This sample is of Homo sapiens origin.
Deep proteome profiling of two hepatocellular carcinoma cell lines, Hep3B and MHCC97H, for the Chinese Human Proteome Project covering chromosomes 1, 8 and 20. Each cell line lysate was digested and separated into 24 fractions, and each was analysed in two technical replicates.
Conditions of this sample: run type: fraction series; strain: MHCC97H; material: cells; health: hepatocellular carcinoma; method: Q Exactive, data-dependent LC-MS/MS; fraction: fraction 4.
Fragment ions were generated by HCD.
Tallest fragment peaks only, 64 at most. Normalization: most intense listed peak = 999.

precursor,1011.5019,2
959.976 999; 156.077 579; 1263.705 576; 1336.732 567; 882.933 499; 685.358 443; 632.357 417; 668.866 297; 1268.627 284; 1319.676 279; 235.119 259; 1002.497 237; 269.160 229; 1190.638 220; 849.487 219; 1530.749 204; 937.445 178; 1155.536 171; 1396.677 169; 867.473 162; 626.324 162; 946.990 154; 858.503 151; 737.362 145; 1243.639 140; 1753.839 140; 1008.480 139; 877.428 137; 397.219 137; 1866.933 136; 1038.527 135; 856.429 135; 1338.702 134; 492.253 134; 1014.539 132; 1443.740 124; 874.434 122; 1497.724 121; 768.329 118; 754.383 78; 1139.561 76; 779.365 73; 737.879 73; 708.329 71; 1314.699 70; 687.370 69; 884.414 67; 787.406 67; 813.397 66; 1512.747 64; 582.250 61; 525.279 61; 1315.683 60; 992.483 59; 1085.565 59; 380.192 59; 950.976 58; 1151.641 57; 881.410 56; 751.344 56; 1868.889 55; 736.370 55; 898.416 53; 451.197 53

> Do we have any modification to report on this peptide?
Yes, it carries acetylation on the N-terminus.

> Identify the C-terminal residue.
H = histidine.

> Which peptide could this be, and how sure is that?
(ac)-SKPHSEAGTAFIQTQQLH
Assignment confidence: very high

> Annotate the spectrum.
  156.08 y1
  269.16 y2
  397.22 y3
  525.28 y4
  626.32 y5
  754.38 y6
  867.47 y7
  1014.54 y8
  1085.57 y9
  1243.64 y11
  1314.70 y12
  1443.74 y13
  1530.75 y14
  882.93 y16(2+)
  946.99 y17(2+)
  492.25 b4
  708.33 b6
  779.37 b7
  937.45 b9
  1008.48 b10
  1155.54 b11
  1268.63 b12
  1396.68 b13
  1497.72 b14
  813.40 b15(2+)
  1753.84 b16
  877.43 b16(2+)
  1866.93 b17
  380.19 y3-NH3
  736.37 y6-H2O
  737.36 y6-NH3
  1512.75 y14-H2O
  874.43 y16-NH3(2+)
  1002.50 p-H2O(2+)
  235.12 int(PH)

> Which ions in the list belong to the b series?
b4, b6, b7, b9, b10, b11, b12, b13, b14, b15, b16 and b17.